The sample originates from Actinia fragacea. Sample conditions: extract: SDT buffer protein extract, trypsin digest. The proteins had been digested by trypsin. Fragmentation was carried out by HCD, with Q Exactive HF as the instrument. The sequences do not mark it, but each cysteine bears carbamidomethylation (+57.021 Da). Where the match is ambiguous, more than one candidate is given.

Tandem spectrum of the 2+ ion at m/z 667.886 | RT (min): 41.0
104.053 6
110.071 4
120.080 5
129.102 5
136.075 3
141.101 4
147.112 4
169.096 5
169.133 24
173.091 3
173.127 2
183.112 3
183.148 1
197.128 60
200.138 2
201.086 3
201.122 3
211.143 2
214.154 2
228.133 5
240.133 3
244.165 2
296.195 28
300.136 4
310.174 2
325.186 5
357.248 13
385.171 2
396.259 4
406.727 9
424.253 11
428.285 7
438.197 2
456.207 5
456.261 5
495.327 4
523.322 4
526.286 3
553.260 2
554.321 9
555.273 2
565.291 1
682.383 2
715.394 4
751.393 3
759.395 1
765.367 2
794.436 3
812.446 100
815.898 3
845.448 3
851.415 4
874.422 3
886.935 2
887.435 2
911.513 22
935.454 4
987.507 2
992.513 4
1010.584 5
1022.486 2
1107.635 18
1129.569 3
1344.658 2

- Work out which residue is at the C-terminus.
  Lysine, written K.

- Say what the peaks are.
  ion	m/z
y8	812.45
int VP	197.13
int VPV	296.20
int VP-CO	169.13
y9	911.51
y11	1107.64
y3	357.25
b5	424.25
y8++	406.73
y11++	554.32
y4	428.29
y1-H2O	129.10
y10	1010.58
y9++	456.26
int AP	169.10
int PGTEA	456.21
b4	325.19
b3	228.13
int AP-CO	141.10
y7	715.39
y1	147.11
a5	396.26
a6	495.33
b6	523.32
int EA	201.09
y8-H2O	794.44
int EA-CO	173.09
a3	200.14
int PGTE	385.17
int PI	211.14
int PGTEAP	553.26
int PI-CO	183.15

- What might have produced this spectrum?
  AGVPVVPGTEAPIK
Chance of being right: 99%

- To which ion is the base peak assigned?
  The peak at m/z 812.446 is assigned to y8, which represents the last 8 residues (PGTEAPIK), charge 1+.

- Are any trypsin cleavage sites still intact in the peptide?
  No, none.

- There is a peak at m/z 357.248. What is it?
  The ion observed at m/z 357.248 is y3. It represents the last 3 residues (PIK), charge 1+.

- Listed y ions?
  y1, y3, y4, y7, y8, y9, y10 and y11.